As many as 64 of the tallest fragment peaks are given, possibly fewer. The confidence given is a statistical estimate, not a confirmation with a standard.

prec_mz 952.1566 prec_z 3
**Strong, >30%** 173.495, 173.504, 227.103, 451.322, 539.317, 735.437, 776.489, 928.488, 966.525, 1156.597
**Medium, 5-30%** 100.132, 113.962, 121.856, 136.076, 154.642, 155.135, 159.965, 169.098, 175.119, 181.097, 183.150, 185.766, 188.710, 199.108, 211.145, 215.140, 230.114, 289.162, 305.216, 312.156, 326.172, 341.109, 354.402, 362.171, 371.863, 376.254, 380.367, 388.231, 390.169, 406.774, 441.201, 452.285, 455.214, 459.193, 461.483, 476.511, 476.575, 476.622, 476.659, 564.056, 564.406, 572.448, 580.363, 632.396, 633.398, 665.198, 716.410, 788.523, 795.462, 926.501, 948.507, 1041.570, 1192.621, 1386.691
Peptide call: [TMTpro]-AYPVSGSPEYLTEDLPDSIQVGGR - very strong, 99%
Elemental formula: C120[13C]7H197N29[15N]2O43
Monoisotopic mass: 2853.4357 Da
Share of listed intensity explained: 44%
Backbone bonds with an ion: 13 of 23
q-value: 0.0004
Protein match: PHD finger protein 3 (Phf3, B2RQG2)
Protein's organism: Mus musculus
Observed mass: 2853.448 Da
Ions assigned:
136.08	Y immonium
175.12	y1
289.16	y3
305.22	intact tag
326.17	int. DLP
376.25	b1
388.23	y4
390.17	int. PEY
441.20	int. DLPD
455.21	int. EDLP
539.32	b2
716.41	y7
735.44	b4
928.49	y9
948.51	b7-H2O
966.53	b7
1041.57	y10
1156.60	y11
1192.62	b9
1386.69	y13

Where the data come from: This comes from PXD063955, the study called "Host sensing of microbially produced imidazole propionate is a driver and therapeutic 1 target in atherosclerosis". Source organism: Mus musculus. The study tests whether the microbial metabolite imidazole propionate (ImP) drives atherosclerosis through the imidazoline-1 receptor in myeloid cells. Mouse bone marrow-derived macrophages and embryonic fibroblasts were treated in vitro with or without ImP (10 µM), with or without the receptor antagonist AGN192403, for 3 h, then analysed by proteomics and phosphoproteomics. The protein sample was treated with trypsin for digestion. MS2 spectra: HCD, acquired on Orbitrap Fusion.